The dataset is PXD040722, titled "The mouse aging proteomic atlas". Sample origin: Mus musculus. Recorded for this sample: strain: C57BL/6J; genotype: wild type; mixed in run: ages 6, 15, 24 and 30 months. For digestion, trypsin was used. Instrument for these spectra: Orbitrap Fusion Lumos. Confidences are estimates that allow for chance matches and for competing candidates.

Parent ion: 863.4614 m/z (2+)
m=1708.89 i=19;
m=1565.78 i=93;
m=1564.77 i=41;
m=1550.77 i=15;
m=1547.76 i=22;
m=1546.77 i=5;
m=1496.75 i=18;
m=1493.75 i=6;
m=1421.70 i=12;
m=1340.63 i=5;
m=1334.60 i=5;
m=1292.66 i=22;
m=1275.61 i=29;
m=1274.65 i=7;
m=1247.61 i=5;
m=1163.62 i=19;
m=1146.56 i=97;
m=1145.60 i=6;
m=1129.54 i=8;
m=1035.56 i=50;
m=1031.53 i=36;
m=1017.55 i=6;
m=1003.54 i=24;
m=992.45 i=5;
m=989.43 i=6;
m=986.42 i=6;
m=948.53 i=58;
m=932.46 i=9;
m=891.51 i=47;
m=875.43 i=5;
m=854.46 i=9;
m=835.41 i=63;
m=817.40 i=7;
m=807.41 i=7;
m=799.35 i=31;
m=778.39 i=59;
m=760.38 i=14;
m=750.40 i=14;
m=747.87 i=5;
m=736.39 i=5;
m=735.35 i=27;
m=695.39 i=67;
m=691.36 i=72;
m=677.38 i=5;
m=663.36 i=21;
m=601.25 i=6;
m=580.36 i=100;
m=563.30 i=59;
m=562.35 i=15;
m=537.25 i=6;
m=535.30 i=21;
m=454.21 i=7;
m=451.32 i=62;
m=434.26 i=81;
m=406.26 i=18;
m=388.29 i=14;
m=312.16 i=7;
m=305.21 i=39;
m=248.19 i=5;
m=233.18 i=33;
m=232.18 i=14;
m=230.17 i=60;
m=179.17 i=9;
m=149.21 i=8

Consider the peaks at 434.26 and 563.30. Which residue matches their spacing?
The residue matching the gap of 129.04 is glutamate (E), residue mass 129.04.

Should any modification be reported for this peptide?
Yes: a TMTpro tag on the N-terminus and a TMTpro tag on K10.

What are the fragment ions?
305.21 is intact tag, 312.16 is internal-PVD, 406.26 is a1, 434.26 is b1, 451.32 is y1, 535.30 is a2, 562.35 is y2-H2O, 563.30 is b2, 580.36 is y2, 663.36 is a3, 677.38 is y3-H2O, 691.36 is b3, 695.39 is y3, 750.40 is a4, 760.38 is b4-H2O, 778.39 is b4, 807.41 is a5, 817.40 is b5-H2O, 835.41 is b5, 854.46 is p-H2O++, 891.51 is y5, 932.46 is b6, 948.53 is y6, 1003.54 is a7, 1017.55 is y7-H2O, 1031.53 is b7, 1035.56 is y7, 1129.54 is b8-NH3, 1146.56 is b8, 1163.62 is y8, 1247.61 is a9, 1274.65 is y9-H2O, 1275.61 is b9, 1292.66 is y9

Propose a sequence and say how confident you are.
{"[TMTpro]-EEQSGPVDEK[TMTpro]": "very strong, 99%"}